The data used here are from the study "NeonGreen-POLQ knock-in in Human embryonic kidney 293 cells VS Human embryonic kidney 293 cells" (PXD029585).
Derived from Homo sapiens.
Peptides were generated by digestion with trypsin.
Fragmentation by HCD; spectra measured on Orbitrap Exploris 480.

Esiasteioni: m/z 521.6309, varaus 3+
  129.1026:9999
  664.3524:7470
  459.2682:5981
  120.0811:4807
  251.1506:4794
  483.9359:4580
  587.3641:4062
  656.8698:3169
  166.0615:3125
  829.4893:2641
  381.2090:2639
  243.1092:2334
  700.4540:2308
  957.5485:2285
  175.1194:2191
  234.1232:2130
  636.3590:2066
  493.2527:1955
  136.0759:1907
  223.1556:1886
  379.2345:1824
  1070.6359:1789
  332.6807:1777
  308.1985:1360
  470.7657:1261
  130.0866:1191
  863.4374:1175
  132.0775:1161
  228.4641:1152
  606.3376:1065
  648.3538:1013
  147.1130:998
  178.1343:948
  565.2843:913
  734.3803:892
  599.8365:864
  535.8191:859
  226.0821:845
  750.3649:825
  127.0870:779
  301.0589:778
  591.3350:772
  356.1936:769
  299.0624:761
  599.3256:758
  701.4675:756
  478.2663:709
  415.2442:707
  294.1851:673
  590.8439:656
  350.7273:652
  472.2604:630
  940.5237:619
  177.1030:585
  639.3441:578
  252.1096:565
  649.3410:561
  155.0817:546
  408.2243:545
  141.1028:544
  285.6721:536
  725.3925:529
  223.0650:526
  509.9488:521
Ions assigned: y1 (175.12), y4 (459.27), y5 (587.36), y5²⁺ (294.19), y6 (700.45), y6²⁺ (350.73), y7 (829.49), y7²⁺ (415.24), y8 (957.55), y9 (1070.64), y9²⁺ (535.82), y11²⁺ (656.87), y12²⁺ (725.39), y12³⁺ (483.94), b2 (251.15), b4 (493.25), b5 (606.34), b7 (863.44), y5-NH3²⁺ (285.67), y8-NH3 (940.52), y8-NH3²⁺ (470.77), y10-H2O²⁺ (590.84), y10-NH3²⁺ (591.34), y11-NH3²⁺ (648.35), a2 (223.16), internal-NQ (243.11), internal-HN (252.11), internal-NQL (356.19)
Leading candidate: LHNQLQELKGNIR, probability 0.99
Molecular formula: C67H115N23O20
Theoretical neutral mass: 1561.8689 Da
Cleavages seen: 9 of 12
From protein: Kinesin-like protein KIFC1 (KIFC1, Q9BW19)
Organism: Homo sapiens
Order taken from the database: N3-Q4, G10-I12